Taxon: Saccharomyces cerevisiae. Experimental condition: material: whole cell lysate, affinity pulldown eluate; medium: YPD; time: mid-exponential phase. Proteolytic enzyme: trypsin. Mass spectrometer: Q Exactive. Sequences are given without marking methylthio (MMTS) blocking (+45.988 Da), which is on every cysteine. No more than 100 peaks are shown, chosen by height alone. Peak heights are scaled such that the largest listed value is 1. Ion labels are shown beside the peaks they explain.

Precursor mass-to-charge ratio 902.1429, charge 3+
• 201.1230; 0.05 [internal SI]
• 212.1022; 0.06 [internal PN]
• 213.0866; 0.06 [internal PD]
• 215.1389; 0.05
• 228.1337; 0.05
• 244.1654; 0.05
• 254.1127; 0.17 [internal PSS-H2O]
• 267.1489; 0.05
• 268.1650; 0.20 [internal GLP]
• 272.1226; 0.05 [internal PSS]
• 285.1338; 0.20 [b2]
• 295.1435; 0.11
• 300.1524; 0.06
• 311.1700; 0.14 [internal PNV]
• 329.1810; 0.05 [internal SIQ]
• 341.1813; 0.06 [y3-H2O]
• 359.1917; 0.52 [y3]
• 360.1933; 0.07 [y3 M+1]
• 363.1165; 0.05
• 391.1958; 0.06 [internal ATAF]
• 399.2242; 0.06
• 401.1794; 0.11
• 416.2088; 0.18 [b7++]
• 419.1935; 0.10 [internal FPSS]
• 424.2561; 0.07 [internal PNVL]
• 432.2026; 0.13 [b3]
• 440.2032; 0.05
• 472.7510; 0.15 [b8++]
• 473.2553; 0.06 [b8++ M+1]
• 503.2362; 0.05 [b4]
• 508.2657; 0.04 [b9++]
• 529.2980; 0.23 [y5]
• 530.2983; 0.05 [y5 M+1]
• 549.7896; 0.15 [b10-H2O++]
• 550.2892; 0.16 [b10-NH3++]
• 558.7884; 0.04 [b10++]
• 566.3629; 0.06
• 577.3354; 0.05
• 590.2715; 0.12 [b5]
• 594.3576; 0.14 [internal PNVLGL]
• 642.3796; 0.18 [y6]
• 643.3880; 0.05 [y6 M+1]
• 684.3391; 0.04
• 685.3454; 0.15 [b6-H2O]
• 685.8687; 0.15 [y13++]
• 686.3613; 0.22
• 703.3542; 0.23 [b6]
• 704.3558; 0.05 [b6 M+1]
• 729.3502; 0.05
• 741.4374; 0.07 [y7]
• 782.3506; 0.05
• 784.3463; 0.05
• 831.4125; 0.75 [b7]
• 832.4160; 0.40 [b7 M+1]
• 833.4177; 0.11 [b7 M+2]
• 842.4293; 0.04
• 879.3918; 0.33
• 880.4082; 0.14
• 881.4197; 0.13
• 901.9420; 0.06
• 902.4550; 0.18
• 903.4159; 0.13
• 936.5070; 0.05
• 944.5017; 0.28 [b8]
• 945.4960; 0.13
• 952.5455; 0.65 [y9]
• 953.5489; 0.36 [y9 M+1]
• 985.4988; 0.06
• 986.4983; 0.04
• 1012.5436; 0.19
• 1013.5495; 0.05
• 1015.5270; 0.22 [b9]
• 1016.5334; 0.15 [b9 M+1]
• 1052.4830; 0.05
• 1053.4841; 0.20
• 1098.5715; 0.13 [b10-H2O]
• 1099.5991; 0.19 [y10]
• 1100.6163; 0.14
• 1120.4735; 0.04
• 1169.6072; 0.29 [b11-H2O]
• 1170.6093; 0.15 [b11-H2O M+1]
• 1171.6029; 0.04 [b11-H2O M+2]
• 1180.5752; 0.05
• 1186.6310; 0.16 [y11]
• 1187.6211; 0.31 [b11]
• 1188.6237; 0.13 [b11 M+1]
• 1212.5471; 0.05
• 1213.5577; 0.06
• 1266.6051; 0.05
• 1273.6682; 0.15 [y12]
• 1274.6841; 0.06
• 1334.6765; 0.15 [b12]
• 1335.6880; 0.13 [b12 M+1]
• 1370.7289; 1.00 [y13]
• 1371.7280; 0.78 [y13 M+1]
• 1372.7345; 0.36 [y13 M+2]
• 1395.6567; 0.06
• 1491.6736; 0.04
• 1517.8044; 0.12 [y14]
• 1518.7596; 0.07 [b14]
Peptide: FHFASIQIATAFPSSFPNVLGLPDK, very high
Mods: none; Calculated mass: 2703.4061 Da; Mass error: +0.3 ppm; Backbone bonds with an ion: 19 of 24; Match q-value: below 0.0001; Source protein: Tryptophan--tRNA ligase, cytoplasmic (WRS1, Q12109); Organism: Saccharomyces cerevisiae; Neutral mass: 2703.407 Da; Order not fixed by the main ion series: F1-H2, P17-N18, G21-L22, P23-K25